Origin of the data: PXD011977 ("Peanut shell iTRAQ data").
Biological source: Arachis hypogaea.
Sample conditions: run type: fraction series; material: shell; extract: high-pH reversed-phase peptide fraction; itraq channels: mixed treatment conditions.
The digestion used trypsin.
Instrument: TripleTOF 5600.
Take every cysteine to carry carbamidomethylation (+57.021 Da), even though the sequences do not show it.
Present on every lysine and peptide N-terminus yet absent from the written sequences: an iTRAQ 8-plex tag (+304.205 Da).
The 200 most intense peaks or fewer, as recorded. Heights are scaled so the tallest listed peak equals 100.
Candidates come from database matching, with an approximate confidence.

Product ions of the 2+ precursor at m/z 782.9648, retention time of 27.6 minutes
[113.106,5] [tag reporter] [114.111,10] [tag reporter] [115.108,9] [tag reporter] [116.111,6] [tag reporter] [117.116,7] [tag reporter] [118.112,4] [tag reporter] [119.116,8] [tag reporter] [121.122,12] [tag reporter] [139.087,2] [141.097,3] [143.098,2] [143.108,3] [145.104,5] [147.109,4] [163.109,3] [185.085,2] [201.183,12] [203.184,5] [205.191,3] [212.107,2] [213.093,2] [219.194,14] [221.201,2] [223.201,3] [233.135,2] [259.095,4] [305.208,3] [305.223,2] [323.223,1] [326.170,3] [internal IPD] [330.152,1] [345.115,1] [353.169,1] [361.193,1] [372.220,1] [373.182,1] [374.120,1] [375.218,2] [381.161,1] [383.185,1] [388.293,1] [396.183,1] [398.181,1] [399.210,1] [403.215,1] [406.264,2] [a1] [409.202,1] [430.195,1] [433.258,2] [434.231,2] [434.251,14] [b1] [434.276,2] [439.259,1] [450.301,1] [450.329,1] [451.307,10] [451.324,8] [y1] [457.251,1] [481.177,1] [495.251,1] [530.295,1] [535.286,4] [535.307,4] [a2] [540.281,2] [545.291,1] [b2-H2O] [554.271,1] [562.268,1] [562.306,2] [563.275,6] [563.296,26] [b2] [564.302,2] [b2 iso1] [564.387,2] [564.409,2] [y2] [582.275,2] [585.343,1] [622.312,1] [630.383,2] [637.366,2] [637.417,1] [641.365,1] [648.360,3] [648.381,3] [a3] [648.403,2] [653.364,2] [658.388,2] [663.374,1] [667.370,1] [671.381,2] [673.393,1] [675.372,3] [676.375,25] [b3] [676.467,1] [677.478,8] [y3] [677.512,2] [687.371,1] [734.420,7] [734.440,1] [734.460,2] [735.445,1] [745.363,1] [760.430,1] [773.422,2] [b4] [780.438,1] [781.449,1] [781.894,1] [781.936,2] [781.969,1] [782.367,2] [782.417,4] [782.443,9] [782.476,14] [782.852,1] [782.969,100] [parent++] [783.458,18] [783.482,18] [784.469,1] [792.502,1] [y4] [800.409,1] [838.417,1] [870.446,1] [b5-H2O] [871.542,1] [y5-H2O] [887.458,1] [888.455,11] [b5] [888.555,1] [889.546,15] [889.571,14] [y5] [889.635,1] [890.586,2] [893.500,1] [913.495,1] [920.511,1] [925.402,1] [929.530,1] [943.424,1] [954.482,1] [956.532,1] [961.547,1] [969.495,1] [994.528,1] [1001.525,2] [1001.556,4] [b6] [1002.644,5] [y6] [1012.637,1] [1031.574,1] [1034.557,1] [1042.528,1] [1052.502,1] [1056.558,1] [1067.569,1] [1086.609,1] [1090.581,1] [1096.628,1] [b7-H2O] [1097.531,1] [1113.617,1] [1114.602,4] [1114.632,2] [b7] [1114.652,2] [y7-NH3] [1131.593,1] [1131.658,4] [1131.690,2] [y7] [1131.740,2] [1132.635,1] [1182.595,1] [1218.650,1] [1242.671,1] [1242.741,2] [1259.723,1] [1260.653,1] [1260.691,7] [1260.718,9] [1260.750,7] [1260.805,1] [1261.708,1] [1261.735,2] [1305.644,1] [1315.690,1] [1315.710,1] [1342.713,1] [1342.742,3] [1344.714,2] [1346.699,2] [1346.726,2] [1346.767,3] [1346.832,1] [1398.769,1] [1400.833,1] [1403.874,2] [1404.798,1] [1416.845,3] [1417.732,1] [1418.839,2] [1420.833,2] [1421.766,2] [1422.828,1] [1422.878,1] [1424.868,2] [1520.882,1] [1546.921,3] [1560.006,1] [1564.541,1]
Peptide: EEIPDLLK (firm)
Modified residues: only the fixed ones
Formula: C57[13C]14H121N15[15N]2O21
Calculated monoisotopic mass: 1563.9333 Da
Explained intensity: 44%
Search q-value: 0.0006
Precursor neutral mass: 1563.915 Da